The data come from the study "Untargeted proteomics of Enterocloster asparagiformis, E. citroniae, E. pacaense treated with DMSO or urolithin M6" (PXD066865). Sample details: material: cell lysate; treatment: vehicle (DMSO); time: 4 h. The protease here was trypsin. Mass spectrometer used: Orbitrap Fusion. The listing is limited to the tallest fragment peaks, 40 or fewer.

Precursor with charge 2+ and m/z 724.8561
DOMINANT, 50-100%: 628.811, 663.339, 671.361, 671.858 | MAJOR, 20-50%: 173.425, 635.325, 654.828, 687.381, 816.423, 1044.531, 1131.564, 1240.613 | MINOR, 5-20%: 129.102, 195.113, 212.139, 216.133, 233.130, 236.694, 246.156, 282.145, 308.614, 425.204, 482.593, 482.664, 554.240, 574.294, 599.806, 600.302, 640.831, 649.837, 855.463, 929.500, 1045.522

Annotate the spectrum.
y10 1131.56, y9 1044.53, y7 816.42, y6 687.38, y5 574.29, y8 929.50, y2 246.16

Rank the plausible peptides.
[+42.0106]-M[+15.9949]KSDIEIAQEAR
Est. probability: 99%